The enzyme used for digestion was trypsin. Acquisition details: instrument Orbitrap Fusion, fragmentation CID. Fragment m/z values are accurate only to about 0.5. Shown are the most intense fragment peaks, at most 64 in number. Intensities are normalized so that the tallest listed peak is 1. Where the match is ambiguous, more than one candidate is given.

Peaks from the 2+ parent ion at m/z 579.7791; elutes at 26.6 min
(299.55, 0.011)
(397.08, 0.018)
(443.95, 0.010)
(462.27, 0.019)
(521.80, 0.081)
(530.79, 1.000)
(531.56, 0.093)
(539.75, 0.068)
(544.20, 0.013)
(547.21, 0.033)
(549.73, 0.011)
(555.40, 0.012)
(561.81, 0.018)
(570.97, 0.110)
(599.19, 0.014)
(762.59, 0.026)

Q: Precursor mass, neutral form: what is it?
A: 1157.544 Da, from (m/z − 1.00728) × 2.

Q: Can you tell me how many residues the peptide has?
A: Residues: 7.

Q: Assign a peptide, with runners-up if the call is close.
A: (+229.16)-S(+79.97)YHSSLR, probability 0.95

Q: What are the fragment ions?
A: 462.27 (b2-H3PO4+), 530.79 (p-H3PO4++), 570.97 (p-H2O++), 599.19 (b3-H3PO4+), 762.59 (y6+)

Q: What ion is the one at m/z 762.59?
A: The ion at m/z 762.59 is y6+, corresponding to the last 6 residues (YHSSLR), charge 1+.

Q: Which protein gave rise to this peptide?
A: Voltage-dependent R-type calcium channel subunit alpha-1E (Cacna1e, Q61290), residues 2013 to 2019.

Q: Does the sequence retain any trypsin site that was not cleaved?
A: There are none.